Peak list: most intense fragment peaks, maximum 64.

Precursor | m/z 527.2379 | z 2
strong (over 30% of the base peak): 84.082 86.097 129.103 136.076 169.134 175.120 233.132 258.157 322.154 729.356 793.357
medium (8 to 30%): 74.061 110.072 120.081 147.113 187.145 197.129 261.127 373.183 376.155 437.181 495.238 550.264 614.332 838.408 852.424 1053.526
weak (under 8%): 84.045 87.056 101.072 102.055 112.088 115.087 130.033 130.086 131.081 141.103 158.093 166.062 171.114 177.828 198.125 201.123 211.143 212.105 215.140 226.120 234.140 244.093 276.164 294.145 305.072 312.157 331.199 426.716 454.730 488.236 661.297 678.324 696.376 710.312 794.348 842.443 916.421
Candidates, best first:
1) M(ox)LDQIDM(ox)R, probability 99%
Formula: C41H72N12O16S2
Theoretical neutral mass: 1052.4631 Da
Precursor error: -1.7 ppm
Intensity explained: 52%
Backbone bonds with an ion: 6 of 7
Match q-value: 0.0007
Fragment assignments:
- imm Q-NH3, 84.05
- imm L/I, 86.10
- imm Q, 101.07
- imm R-NH3, 112.09
- y1-NH3, 158.09
- y1, 175.12
- b2-CH4SO, 197.13
- a2, 233.13
- y2-CH4SO, 258.16
- b2, 261.13
- b3-CH4SO, 312.16
- y2, 322.15
- y3-CH4SO, 373.18
- b3, 376.16
- y3, 437.18
- prec-CH4SO 2+, 495.24
- y4, 550.26
- y5-NH3, 661.30
- y5, 678.32
- y6-CH4SO, 729.36
- y6, 793.36

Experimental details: The material is from Sordaria macrospora. Conditions of this sample: material: mycelium; medium: biomalt maize medium (BMM), liquid; time: 3 days growth; extract: anti-TagRFP-T pulldown, in-gel tryptic digest. Peptides were generated by digestion with trypsin. Data were collected on Q Exactive HF. The software merged each recognised isotope cluster into one peak at charge 1.